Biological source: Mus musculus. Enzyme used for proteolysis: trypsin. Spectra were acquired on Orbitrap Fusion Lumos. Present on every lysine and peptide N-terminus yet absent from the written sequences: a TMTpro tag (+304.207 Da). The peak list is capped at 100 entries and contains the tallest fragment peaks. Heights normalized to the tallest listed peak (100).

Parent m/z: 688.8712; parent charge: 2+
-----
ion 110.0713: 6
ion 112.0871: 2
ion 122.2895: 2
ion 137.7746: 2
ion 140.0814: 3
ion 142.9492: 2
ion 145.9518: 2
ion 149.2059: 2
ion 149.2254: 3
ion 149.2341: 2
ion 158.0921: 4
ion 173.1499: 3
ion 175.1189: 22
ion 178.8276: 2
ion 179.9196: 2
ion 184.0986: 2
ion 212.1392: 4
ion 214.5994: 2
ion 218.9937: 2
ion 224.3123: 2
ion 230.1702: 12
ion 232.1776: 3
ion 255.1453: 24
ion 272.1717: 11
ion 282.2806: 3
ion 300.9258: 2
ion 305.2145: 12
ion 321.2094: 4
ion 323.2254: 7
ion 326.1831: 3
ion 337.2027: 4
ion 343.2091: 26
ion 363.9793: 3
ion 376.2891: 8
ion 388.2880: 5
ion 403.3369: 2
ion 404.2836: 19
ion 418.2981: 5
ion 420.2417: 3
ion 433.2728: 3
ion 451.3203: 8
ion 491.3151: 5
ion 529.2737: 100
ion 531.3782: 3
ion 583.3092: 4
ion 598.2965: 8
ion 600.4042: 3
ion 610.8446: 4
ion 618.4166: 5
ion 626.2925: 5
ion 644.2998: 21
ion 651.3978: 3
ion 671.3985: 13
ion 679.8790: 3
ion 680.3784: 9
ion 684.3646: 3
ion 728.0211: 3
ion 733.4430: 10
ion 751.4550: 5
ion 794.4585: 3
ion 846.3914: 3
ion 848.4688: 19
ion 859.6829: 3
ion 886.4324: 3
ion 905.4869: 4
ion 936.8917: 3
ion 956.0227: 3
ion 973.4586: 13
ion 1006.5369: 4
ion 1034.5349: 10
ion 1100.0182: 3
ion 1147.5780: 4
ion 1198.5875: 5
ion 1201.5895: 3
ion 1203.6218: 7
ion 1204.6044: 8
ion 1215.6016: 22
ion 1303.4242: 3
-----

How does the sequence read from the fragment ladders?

Precursor m/z 688.8712 at 2+ works out to 1375.728 Da neutral mass.

y series, C-terminal end first, starting from the mass of water plus a proton (19.018):
y1 175.1189: +156.1011 = R
y2 272.1717: +97.0528 = P
y3 343.2091: +71.0374 = A
y(n) 529.2737: +186.0646 = a gap, perhaps W, or A + D, or E + G
y(n) 644.2998: +115.0261 = a gap consistent with D
y(n) 886.4324: +242.1326 = a gap, perhaps E + L/I
y(n) 973.4586: +87.0262 = S
Delta (MH+ - last y): 403.28 = V with the terminal +304.21

b ladder as read from the N-terminus, with a proton (1.007) as the base:
b1 404.2836: +403.2763 = V with the terminal +304.21
b2 491.3151: +87.0315 = S
b4 733.4430: +242.1279 = a gap, perhaps E + L/I
b5 848.4688: +115.0258 = a gap consistent with D
b6 905.4869: +57.0181 = G
b7 1034.5349: +129.0480 = E
How far from the last b ion to MH+ minus water? 324.19 = a gap of unknown composition

Putting the steps together: VS(242.1279 Da)(115.0258 Da)GEAPR. This is not a full sequence.

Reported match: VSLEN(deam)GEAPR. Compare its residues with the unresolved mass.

LE accounts for the 242.1279 gap (calc. 242.127).
N(deam) accounts for the 115.0258 gap (calc. 115.027).
The peptide's calculated mass is 1375.727 Da.

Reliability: 0.99
Assigned peaks:
529.27	y5
343.21	y3
255.15	y2-NH3
175.12	y1
644.30	y6
848.47	b5
404.28	b1
973.46	y9
305.21	whole tag
272.17	y2
1034.53	b7
733.44	b4
376.29	a1
491.32	b2
626.29	y6-H2O
1006.54	a7
158.09	y1-NH3
905.49	b6
886.43	y8
326.18	y3-NH3
112.09	imm. R-NH3